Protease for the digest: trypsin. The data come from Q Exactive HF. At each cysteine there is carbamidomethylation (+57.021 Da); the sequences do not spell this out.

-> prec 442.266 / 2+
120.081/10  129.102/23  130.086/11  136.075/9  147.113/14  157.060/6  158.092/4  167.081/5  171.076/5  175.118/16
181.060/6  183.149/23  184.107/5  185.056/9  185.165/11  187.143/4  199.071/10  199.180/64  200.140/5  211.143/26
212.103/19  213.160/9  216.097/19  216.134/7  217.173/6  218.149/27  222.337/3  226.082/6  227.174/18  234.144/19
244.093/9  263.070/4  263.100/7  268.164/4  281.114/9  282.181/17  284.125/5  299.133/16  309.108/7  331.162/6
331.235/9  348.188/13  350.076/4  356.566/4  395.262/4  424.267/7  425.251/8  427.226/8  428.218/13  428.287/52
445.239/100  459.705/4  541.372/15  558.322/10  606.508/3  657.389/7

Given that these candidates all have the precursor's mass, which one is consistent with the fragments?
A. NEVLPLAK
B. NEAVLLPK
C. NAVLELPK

A fits best. Series b and y, matched ions: 6 for A, 2 for B and 1 for C.

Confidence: 99%
Annotation: [(129.10, "y1-18"), (130.09, "y1-17"), (147.11, "y1"), (200.14, "y2-18"), (216.10, "a2"), (218.15, "y2"), (226.08, "b2-18"), (244.09, "b2"), (282.18, "int(PLA)"), (331.24, "y3"), (395.26, "int(LPLA)"), (428.29, "y4"), (541.37, "y5")]
Looks chimeric with: IIVIPNSK, charge 2, m/z 442.28; its peaks: b2 227.17, y2 234.14, y3 348.19, y4 445.24, y5 558.32, y6 657.39